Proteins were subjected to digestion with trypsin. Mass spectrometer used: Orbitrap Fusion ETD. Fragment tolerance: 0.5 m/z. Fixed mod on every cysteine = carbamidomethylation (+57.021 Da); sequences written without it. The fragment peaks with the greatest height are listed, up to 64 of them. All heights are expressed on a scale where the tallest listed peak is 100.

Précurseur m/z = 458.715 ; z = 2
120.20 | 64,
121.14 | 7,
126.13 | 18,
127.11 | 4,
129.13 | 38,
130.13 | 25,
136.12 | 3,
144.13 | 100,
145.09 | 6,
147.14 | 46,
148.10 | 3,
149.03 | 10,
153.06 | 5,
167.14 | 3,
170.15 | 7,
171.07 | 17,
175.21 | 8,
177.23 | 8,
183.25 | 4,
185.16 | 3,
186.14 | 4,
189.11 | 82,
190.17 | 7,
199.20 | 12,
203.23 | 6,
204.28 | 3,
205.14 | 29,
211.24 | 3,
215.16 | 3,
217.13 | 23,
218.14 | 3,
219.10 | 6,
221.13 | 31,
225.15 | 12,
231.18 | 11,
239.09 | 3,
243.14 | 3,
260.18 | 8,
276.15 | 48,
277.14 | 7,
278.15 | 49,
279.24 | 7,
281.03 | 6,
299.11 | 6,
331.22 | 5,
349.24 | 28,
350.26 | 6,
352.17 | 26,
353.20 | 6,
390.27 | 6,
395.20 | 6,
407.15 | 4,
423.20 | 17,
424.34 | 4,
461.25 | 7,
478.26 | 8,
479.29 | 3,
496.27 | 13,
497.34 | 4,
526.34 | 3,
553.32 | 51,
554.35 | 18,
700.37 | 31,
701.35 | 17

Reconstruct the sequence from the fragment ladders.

Precursor m/z 458.715, charge 2+, neutral mass 915.415 Da.

y series, read from the C-terminus, beginning at water plus a proton (19.018):
y1 147.14: +128.12 = K/Q
y2 278.15: +131.01 = M
y3 349.24: +71.09 = A
y4 496.27: +147.03 = F
y5 553.32: +57.05 = G
y6 700.37: +147.05 = F
Delta mass, final y ion to intact peptide (MH+): 216.05 = possibly D + T, or E + S (order not shown)

From these steps alone: (216.05 Da)FGFAM(K/Q).

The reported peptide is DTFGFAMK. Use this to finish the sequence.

DT accounts for the 216.05 gap (calc. 216.075).
The peptide's calculated mass is 915.416 Da.

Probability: 99%
What each peak is: 147.14: y1 | 278.15: y2 | 349.24: y3 | 496.27: y4 | 553.32: y5 | 700.37: y6 | 217.13: b2 | 129.13: y1-H2O | 260.18: y2-H2O | 331.22: y3-H2O | 478.26: y4-H2O | 199.20: b2-H2O | 189.11: a2 | 120.20: imm F | 350.26: y3 isotope | 497.34: y4 isotope | 554.35: y5 isotope | 701.35: y6 isotope